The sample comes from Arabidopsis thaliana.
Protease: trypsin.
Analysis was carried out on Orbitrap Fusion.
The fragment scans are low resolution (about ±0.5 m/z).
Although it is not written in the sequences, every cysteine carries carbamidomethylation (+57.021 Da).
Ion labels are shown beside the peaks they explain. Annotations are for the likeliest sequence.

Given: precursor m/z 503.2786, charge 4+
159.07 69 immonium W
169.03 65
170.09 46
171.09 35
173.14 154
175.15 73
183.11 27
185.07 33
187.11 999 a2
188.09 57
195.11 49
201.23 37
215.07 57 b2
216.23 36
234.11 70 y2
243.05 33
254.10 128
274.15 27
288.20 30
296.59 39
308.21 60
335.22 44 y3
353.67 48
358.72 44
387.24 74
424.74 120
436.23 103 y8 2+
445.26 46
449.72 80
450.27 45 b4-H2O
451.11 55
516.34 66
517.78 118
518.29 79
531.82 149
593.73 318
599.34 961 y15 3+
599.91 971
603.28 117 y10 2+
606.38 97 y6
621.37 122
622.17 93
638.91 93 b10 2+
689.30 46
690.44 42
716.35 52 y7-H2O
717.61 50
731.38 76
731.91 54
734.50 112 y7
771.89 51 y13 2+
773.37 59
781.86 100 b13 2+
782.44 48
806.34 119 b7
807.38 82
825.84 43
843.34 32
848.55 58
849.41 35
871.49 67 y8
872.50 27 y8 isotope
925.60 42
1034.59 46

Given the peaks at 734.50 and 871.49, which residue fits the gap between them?
Between the peaks lies a gap of 136.99, matching histidine (H), for which the residue mass is 137.06.

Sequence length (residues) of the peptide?
It contains 17 residues.

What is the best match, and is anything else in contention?
1. DVPRPIKFWHQTGLTSK: 0.99

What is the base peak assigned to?
Ion a2 is the peak at m/z 187.11: the first 2 residues (DV), charge 1+, minus CO.